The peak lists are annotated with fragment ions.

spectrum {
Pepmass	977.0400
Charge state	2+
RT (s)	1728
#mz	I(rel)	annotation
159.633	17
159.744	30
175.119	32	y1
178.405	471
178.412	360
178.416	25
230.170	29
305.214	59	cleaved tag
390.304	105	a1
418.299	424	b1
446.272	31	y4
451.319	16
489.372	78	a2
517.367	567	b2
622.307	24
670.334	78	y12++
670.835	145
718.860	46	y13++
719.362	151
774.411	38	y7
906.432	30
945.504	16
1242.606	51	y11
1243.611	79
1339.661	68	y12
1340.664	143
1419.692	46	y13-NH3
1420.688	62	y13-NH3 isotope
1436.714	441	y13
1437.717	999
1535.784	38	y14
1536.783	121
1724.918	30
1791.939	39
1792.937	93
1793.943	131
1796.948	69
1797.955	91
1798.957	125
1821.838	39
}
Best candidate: (+304.21)-LVPPPNQEAQEAVTR
Confidence in the match: 0.99
Monoisotopic mass: 1952.0652 Da | Precursor error: +0.1 ppm | Share of listed intensity explained: 40% | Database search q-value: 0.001 | From protein: Plectin (PLEC, Q15149) | Peptide ends: one end was not made by the enzyme

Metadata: This sample is of Homo sapiens origin. The sample: strain: HCT116; material: cell lysate; extract: soluble fraction after 48-58 °C heat gradient; multiplexed treatments: water control, O-acetyl-ADP-ribose, ADP-ribose, nicotinamide, NAD, AMP (1 mM each). Protease for the digest: trypsin. The measurements used Orbitrap Fusion Lumos as the mass spectrometer and HCD for fragmentation.